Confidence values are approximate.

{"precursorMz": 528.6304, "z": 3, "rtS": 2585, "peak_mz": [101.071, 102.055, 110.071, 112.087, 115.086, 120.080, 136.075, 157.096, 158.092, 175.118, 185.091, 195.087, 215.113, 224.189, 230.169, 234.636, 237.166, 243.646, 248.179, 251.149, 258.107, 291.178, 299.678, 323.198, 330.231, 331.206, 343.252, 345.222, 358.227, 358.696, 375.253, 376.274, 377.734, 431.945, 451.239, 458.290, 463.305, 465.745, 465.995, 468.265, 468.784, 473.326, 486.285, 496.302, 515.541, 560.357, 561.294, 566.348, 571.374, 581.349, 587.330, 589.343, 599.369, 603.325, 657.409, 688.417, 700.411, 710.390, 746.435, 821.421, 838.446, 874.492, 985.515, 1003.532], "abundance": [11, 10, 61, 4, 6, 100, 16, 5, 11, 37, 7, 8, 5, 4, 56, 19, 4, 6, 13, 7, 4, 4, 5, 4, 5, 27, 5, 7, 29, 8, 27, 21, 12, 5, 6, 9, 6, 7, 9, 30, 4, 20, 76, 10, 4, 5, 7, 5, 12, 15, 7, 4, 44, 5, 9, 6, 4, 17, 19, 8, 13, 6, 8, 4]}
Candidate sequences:
1) [TMT6plex]-QQLFQELHGVR - secure
Modifications: a TMT 6/10/11-plex tag on the N-terminus; Calculated mass: 1582.8783 Da; Error: -5.6 ppm; Bonds covered: 9 of 10; Measured neutral mass: 1582.869 Da; Order not fixed by the main ion series: G9-V10
Fragment assignments:
101.071 Q immonium
102.055 E immonium
110.071 H immonium
112.087 R-17 immonium
120.080 F immonium
157.096 internal GV
158.092 y1-17
175.118 y1
195.087 internal HG
230.169 whole tag
234.636 y4^2
251.149 internal LH
258.107 internal QE
291.178 y5^2
330.231 a1
331.206 y3
358.227 b1
451.239 y4-17
458.290 a2
468.265 y4
486.285 b2
571.374 a3
581.349 y5
599.369 b3
710.390 y6
746.435 b4
821.421 y7-17
838.446 y7
874.492 b5
985.515 y8
1003.532 b6

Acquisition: The sample was obtained from Mus musculus. Recorded for this sample: material: CD4+ T cell blasts; extract: streptavidin affinity purification; mixed: p110δ-AviTag vs control pull-down, unstimulated vs TCR-stimulated. For digestion, trypsin was used. Measured on Q Exactive Plus (HCD).